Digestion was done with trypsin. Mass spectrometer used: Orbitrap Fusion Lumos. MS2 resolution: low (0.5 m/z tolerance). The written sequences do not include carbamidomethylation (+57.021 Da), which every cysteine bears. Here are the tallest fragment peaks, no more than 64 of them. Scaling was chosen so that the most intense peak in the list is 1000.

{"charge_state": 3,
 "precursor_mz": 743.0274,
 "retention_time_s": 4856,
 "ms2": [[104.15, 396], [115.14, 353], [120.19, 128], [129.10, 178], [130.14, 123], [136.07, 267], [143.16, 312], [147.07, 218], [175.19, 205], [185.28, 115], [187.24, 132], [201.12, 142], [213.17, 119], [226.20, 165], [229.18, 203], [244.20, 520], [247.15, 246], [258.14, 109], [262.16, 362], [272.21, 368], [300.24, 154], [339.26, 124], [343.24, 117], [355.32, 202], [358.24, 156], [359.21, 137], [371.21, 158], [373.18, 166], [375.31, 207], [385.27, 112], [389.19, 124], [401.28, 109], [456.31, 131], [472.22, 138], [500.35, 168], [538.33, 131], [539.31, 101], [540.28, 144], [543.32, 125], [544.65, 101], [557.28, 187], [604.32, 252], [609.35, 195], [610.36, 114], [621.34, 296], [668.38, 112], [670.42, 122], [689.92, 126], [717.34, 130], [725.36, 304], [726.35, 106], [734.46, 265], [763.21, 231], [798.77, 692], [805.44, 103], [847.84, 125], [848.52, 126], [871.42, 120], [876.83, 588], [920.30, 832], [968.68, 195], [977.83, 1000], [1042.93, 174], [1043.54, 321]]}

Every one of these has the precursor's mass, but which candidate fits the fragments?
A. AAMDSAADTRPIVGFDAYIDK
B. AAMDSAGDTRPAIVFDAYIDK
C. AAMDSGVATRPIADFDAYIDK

Answer C: AAMDSGVATRPIADFDAYIDK.

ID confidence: 0.99
Peak labels: 977.83 [y18++], 920.30 [y17++], 798.77 [y14++], 876.83 [y16++], 104.15 [immonium M], 262.16 [y2], 115.14 [a2], 143.16 [b2], 621.34 [b13++], 136.07 [immonium Y], 763.21 [y13++], 147.07 [y1], 375.31 [y3], 609.35 [y5], 129.10 [y1-H2O], 1042.93 [y19++], 371.21 [b4-H2O], 358.24 [y3-NH3], 538.33 [y4], 120.19 [immonium F], 847.84 [y15++], 389.19 [b4], 871.42 [y7]